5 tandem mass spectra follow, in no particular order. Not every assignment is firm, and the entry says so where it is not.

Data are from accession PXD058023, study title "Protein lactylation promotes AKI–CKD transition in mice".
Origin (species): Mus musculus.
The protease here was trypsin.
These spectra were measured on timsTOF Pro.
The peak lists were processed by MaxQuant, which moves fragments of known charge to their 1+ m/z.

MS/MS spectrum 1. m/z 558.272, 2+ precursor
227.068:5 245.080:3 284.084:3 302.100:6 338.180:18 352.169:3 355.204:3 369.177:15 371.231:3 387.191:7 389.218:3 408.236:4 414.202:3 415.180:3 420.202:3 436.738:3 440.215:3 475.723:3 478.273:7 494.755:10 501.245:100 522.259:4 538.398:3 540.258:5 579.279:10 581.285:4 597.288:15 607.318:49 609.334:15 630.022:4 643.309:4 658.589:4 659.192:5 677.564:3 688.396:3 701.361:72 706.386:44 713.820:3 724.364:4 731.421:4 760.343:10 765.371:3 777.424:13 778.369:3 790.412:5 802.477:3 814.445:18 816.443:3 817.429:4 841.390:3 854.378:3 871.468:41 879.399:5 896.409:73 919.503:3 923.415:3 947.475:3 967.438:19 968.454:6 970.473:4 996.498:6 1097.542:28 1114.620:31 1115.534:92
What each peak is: 501.245 = y3+; 1115.534 = prec+; 701.361 = y4+; 871.468 = y6+; 814.445 = y5+; 338.180 = y2+; 597.288 = b5-H2O+; 760.343 = b6-H2O+; 302.100 = b3+; 227.068 = b2-H2O+; 371.231 = internal-GLK[Lactyl]; 778.369 = b6+; 923.415 = b7-H2O+; 415.180 = b4+; 284.084 = b3-H2O+; 245.080 = b2+
Suggested sequence: EDGLK[Lactyl]YYR - very likely, 90%
Elemental formula: C50H74N12O17
Protein's organism: Mus musculus
Neutral mass: 1114.529 Da
Residues whose order the peaks leave open: E1-D2, Y7-R8

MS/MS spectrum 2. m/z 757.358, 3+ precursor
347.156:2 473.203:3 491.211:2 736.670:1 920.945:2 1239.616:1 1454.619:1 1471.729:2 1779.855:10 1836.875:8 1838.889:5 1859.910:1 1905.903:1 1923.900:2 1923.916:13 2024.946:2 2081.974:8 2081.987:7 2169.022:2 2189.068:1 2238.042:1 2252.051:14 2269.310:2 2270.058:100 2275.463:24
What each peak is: 2270.058 = prec+; 1779.855 = y15+; 1836.875 = y16+; 2081.974 = y19+; 473.203 = b6-H2O+; 347.156 = b4+; 2169.022 = y20+; 2024.946 = y18+; 491.211 = b6+; 1923.900 = y17+; 1905.903 = y17-H2O+; 1859.910 = y17-CH4SO+
Suggested sequence: TSGTSGPPK[Lactyl]M[Oxidation]AEHSHC[Carbamidomethyl]SLGIK - toss-up, 40%
Neutral mass: 2269.052 Da

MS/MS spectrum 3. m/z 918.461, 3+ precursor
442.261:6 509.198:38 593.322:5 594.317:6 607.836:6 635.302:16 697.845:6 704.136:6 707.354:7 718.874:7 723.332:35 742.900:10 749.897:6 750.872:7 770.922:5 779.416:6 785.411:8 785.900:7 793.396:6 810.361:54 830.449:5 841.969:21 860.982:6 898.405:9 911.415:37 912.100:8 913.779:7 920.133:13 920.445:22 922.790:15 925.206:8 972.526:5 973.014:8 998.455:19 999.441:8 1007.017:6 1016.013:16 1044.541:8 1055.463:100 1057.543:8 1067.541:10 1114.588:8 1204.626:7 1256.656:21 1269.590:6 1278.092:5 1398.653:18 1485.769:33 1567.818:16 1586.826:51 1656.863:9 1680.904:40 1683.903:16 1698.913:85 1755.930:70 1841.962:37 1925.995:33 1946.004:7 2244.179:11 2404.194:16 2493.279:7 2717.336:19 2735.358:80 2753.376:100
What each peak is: 1055.463 = y10+; 2753.376 = prec+; 1698.913 = b14+; 1755.930 = b15+; 810.361 = y7+; 1680.904 = b14-H2O+; 509.198 = y4+; 911.415 = y8+; 723.332 = y6+; 1925.995 = b17-H2O+; 1256.656 = b10+; 998.455 = y9+; 1398.653 = y13+; 1016.013 = b18++; 635.302 = y12++; 1567.818 = b13-H2O+; 742.900 = b12++; 1114.588 = b20-NH3++; 1057.543 = b19-H2O++; 1007.017 = b18-H2O++; 1269.590 = y12+; 593.322 = b9++; 972.526 = b17++
Suggested sequence: KNC[Carbamidomethyl]LVK[hydroxyisobutyryl]NLEAVETLGSTSTIC[Carbamidomethyl]SDK - long shot, 20% or K[hydroxyisobutyryl]NC[Carbamidomethyl]LVKNLEAVETLGSTSTIC[Carbamidomethyl]SDK - long shot, 15%
Too few site-determining ions to place the modification firmly.
Neutral mass: 2752.361 Da

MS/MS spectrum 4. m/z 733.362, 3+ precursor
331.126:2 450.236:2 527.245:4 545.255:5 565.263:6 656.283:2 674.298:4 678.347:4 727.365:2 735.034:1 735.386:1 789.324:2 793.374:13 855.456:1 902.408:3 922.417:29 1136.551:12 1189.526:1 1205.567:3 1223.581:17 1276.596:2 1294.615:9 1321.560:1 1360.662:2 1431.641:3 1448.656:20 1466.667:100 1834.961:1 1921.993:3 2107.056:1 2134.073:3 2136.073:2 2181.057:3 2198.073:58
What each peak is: 2198.073 = prec+; 1921.993 = y16+; 727.365 = prec-H2O+++; 855.456 = y6+; 1834.961 = y15+
Suggested sequence: M[Oxidation]ESSINHISQTVDIHKEK[hydroxyisobutyryl] - long shot, 20% or M[Oxidation]ESSINHISQTVDIHK[hydroxyisobutyryl]EK - long shot, 20%
Too few site-determining ions to place the modification firmly.
Neutral mass: 2197.064 Da

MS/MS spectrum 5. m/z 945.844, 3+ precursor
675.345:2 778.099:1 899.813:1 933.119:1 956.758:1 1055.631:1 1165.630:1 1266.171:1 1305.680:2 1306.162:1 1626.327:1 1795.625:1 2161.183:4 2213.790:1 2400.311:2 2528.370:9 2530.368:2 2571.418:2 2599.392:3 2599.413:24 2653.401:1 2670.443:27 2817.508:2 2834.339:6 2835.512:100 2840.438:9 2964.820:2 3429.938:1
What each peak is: none
Suggested sequence: unknown
Neutral mass: 2834.510 Da